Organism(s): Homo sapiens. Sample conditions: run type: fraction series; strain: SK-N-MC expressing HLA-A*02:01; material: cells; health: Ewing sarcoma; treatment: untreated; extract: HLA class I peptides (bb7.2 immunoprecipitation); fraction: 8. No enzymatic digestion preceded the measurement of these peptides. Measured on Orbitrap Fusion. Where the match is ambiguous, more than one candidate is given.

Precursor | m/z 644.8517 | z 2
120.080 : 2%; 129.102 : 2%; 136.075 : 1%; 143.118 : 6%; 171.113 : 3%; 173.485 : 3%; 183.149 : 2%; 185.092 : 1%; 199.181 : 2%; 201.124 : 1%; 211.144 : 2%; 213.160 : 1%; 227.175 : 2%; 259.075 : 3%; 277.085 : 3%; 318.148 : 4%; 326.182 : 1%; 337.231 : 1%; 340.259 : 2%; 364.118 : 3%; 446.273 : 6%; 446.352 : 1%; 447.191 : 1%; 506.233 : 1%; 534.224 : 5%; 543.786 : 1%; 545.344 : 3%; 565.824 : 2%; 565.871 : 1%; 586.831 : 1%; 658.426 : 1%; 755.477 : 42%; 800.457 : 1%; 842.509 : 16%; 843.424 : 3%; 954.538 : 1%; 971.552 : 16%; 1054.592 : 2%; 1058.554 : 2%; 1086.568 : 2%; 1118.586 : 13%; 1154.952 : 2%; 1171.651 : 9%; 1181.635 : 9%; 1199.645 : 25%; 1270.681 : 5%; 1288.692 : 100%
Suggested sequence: GIM(ox)ESPIVRSLA
Conf.: 0.99
Other candidates: none
Intensity explained: 90%
Bonds covered: 9 of 11
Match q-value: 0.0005
Source protein: MAGUK p55 subfamily member 2 (MPP2, Q14168)
Location: 38-49
Measured neutral mass: 1287.689 Da
Annotation: y4 (446.273) | y5 (545.344) | y6 (658.426) | y7 (755.477) | y8 (842.509) | y9 (971.552) | y10 (1118.586) | b2 (171.113) | b3 (318.148) | b4 (447.191) | b5 (534.224) | b8 (843.424) | b10 (1086.568) | b10++ (543.786) | b11 (1199.645) | y10-CH4SO (1054.592) | b11-H2O (1181.635) | a2 (143.118) | a11 (1171.651) | precursor (1288.692) | int PI-CO (183.149) | int SP (185.092) | int SL (201.124) | int PI (211.144) | int IV (213.160) | int M(ox)E-H2O (259.075) | int M(ox)E (277.085) | int M(ox)ES (364.118)